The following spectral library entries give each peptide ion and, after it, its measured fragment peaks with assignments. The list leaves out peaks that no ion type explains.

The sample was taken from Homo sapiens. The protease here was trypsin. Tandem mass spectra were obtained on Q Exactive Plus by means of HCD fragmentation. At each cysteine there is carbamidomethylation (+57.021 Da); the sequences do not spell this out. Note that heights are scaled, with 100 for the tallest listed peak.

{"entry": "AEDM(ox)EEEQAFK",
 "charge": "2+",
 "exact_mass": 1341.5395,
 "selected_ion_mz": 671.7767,
 "msms": {"173.092": [100, "a2+"],"120.081": [66, "imm F"],"147.113": [63, "y1+"],"129.102": [63, "y1-H2O+"],"880.406": [60, "y7+"],"201.087": [59, "b2+"],"294.181": [48, "y2+"],"102.055": [48, "imm E"],"751.361": [45, "y6+"],"316.114": [36, "b3+"],"130.087": [36, "y1-NH3+"],"622.325": [36, "y5+"],"1078.467": [34, "y9-CH4SO+"],"365.219": [31, "y3+"],"263.069": [30, "int. DM(ox)"],"374.102": [30, "int. EDM(ox)-H2O"],"862.396": [21, "y7-H2O+"],"493.277": [18, "y4+"],"476.250": [16, "y4-NH3+"],"963.436": [16, "y8-CH4SO+"],"1142.458": [13, "y9+"],"733.348": [13, "y6-H2O+"],"392.112": [13, "int. EDM(ox)"],"245.076": [12, "int. ED"],"101.071": [11, "imm Q"],"475.265": [10, "y4-H2O+"],"277.084": [9, "int. M(ox)E"],"521.153": [8, "int. EDM(ox)E"],"387.149": [8, "int. EEQ"]}}
How sure: 0.99

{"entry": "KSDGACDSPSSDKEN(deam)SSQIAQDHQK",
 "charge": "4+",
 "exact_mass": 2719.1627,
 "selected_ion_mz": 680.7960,
 "msms": {"129.102": [100, "y1-H2O+"],"726.353": [91, "y6+"],"821.303": [39, "b8+"],"110.071": [36, "imm H"],"734.280": [36, "b7+"],"839.436": [32, "y7+"],"412.228": [31, "y3+"],"655.315": [31, "y5+"],"147.112": [30, "y1+"],"101.071": [29, "imm Q"],"638.287": [23, "y5-NH3+"],"459.219": [21, "b5+"],"877.348": [21, "b17++"],"258.145": [20, "y2-NH3+"],"950.439": [19, "y17++"],"130.086": [19, "y1-NH3+"],"363.679": [18, "y6++"],"527.257": [17, "y4+"],"941.370": [17, "b18++"],"257.160": [16, "y2-H2O+"],"619.248": [16, "b6+"],"637.303": [15, "y5-H2O+"],"803.297": [15, "b8-H2O+"],"275.172": [14, "y2+"],"1207.447": [14, "b12+"],"102.055": [14, "imm E"],"331.160": [13, "b3+"],"932.851": [13, "b18-NH3++"],"868.331": [12, "b17-H2O++"],"1141.546": [12, "y10+"],"185.092": [12, "int. SP"],"790.318": [12, "b15++"],"452.189": [11, "int. AQDH"],"693.329": [10, "y12++"],"709.324": [10, "y6-NH3+"]}}
How sure: 0.95

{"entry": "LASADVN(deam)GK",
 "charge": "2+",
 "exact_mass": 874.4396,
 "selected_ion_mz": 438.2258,
 "msms": {"157.133": [100, "a2+"],"691.325": [78, "y7+"],"204.134": [55, "y2+"],"129.102": [55, "y1-H2O+"],"319.161": [48, "y3+"],"185.128": [46, "b2+"],"762.363": [45, "y8+"],"418.229": [30, "y4+"],"274.103": [29, "int. SAD"],"533.256": [26, "y5+"],"147.113": [25, "y1+"],"130.086": [23, "y1-NH3+"],"604.296": [20, "y6+"],"187.108": [14, "y2-NH3+"],"744.354": [14, "y8-H2O+"],"673.310": [8, "y7-H2O+"],"301.150": [7, "y3-H2O+"],"373.171": [7, "y8-NH3++"],"330.129": [7, "int. DVN(deam)"]}}
How sure: 0.99

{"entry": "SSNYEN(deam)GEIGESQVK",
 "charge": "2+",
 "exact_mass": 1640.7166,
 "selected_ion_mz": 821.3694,
 "msms": {"1061.511": [100, "y10+"],"647.335": [78, "y6+"],"946.484": [58, "y9+"],"289.114": [55, "b3+"],"1190.555": [51, "y11+"],"461.271": [50, "y4+"],"136.075": [47, "imm Y"],"302.097": [30, "int. EN(deam)G"],"147.112": [29, "y1+"],"129.102": [27, "y1-H2O+"],"407.156": [25, "int. NYE"],"424.185": [24, "a4+"],"452.178": [22, "b4+"],"1172.546": [20, "y11-H2O+"],"175.071": [19, "b2+"],"130.086": [19, "y1-NH3+"],"246.180": [18, "y2+"],"102.055": [16, "imm E"],"444.210": [14, "int. ESQV"],"1173.528": [14, "y11-NH3+"],"271.102": [12, "b3-H2O+"],"147.076": [12, "a2+"]}}
How sure: 0.99